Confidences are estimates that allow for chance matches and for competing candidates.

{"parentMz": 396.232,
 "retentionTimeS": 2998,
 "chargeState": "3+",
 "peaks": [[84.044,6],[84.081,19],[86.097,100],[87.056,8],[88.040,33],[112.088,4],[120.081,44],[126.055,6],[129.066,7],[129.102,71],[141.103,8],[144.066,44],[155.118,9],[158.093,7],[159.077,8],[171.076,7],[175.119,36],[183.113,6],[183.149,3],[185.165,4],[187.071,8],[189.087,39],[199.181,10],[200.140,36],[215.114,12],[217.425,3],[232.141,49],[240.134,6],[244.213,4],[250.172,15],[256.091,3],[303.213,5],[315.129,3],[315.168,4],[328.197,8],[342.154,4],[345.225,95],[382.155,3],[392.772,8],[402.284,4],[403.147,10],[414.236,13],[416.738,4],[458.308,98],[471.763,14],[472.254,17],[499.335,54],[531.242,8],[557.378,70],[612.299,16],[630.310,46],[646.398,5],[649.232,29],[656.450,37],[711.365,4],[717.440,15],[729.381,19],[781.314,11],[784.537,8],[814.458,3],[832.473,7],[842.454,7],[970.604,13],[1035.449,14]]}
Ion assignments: 175.12 y1 +R | 232.14 y2 +G | 345.23 y3 +I | 458.31 y4 +L | 557.38 y5 +V | 656.45 y6 +V | 784.54 y7 +K | 392.77 y7 2+ | 970.60 y9 +GE | 403.15 b4 | 531.24 b5 +K | 630.31 b6 +V | 729.38 b7 +V | 158.09 y1-NH3 | 215.11 y2-NH3 | 328.20 y3-NH3 | 256.09 b3-H2O | 612.30 b6-H2O | 711.37 b7-H2O | 88.04 a1 | 189.09 a2 | 159.08 internal TG | 187.07 internal GE | 315.17 internal GEK | 414.24 internal GEKV | 84.04 imm. E-H2O | 84.08 imm. K-NH3 | 86.10 imm. L/I | 112.09 imm. R-NH3
Suggested sequence: DTGEKVVLIGR
P(correct): 0.99
Mods: none
Elemental formula: C51H91N15O17
Calculated monoisotopic mass: 1185.6717 Da
Share of listed intensity explained: 61%
Protein match: Sideroflexin-3 (SFXN3, Q9BWM7)
Organism: Homo sapiens
Neutral mass: 1185.674 Da
Stretches of unproven order: D1-T2, G3-E4

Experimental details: The sample is from Homo sapiens. The sample: extract: MHC class I immunoprecipitated peptides. Was there a digestion step? No, the peptides were measured without protease treatment. Mass spectrometer: orbitrap.